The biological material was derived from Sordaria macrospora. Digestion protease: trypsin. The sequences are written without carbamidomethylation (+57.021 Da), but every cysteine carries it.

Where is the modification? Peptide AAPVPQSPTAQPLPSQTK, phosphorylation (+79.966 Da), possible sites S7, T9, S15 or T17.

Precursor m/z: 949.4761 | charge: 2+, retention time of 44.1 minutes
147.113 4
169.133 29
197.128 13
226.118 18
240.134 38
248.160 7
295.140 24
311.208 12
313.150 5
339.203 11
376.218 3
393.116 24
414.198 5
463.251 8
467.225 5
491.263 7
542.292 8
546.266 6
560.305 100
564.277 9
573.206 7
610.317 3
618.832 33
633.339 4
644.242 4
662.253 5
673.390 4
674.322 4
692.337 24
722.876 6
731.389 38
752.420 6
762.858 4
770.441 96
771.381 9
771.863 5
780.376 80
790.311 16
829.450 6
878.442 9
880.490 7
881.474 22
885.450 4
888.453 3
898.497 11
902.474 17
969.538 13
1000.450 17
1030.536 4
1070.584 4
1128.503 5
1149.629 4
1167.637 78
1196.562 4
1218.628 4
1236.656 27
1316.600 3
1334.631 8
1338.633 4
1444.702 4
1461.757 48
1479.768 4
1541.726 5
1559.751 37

S7 is the site: AAPVPQS[Phospho]PTAQPLPSQTK. On the basis of y10 at 1070.584 and y11 at 1167.637, the site that fits is S7, not T9. y5 at 560.305, y7 at 770.441 and y11 at 1167.637 will fit S7 but will not fit S15. y5 at 560.305, y7 at 770.441 and y11 at 1167.637 can be matched with the modification on S7, but not with it on T17.

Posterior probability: 99%
Ions assigned:
| m/z | ion |
|---|---|
| 147.11 | y1 |
| 169.13 | int(PV-CO) |
| 197.13 | int(PV) |
| 226.12 | int(PQ) |
| 240.13 | b3 |
| 248.16 | y2 |
| 295.14 | int(PSQ-H2O) |
| 311.21 | a4 |
| 313.15 | int(PSQ) |
| 339.20 | b4 |
| 376.22 | y3 |
| 393.12 | int(PQS[Phospho]) |
| 414.20 | int(PSQT) |
| 463.25 | y4 |
| 542.29 | y5-H2O |
| 560.31 | y5 |
| 618.83 | y12-H3PO4++ |
| 633.34 | b7-H3PO4 |
| 662.25 | int(PQS[Phospho]PTA) |
| 673.39 | y6 |
| 731.39 | y14-H3PO4++ |
| 770.44 | y7 |
| 771.86 | y14-NH3++ |
| 780.38 | y14++ |
| 829.45 | y16-H3PO4++ |
| 878.44 | y16++ |
| 880.49 | y8-H2O |
| 881.47 | y8-NH3 |
| 898.50 | y8 |
| 902.47 | b10-H3PO4 |
| 969.54 | y9 |
| 1000.45 | b10 |
| 1030.54 | b11-H3PO4 |
| 1070.58 | y10 |
| 1128.50 | b11 |
| 1149.63 | y11-H2O |
| 1167.64 | y11 |
| 1236.66 | y12-H3PO4 |
| 1334.63 | y12 |
| 1461.76 | y14-H3PO4 |
| 1541.73 | y14-H2O |
| 1559.75 | y14 |